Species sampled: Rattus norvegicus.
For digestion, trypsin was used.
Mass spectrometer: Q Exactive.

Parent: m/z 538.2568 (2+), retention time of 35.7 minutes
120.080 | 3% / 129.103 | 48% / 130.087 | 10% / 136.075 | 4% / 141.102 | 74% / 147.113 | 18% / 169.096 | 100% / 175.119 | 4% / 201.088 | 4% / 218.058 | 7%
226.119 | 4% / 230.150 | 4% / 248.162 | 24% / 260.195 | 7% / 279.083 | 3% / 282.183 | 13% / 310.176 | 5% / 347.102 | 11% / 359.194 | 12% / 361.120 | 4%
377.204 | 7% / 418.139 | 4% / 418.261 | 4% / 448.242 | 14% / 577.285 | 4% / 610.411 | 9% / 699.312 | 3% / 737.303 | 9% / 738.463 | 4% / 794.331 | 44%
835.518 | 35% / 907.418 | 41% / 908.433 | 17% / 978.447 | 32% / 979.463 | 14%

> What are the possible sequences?
PALGC[Carbamidomethyl]EAETK (high)

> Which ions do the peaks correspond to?
ion	m/z
y(1)	147.113
y(2)	248.162
y(3)	377.204
y(4)	448.242
y(5)	577.285
y(6)	737.303
y(7)	794.331
y(8)	907.418
y(9)	978.447
b(2)	169.096
b(3)	282.183
b(7)	699.312
y(1)-H2O	129.103
y(1)-NH3	130.087
y(2)-H2O	230.150
y(3)-H2O	359.194
a(2)	141.102
int(EA)	201.088
int(GC[Carbamidomethyl])	218.058
int(GC[Carbamidomethyl]E)	347.102
int(C[Carbamidomethyl]EA)	361.120
int(GC[Carbamidomethyl]EA)	418.139

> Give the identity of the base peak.
For m/z 169.096, the assignment is b(2): the first 2 residues (PA), charge 1+.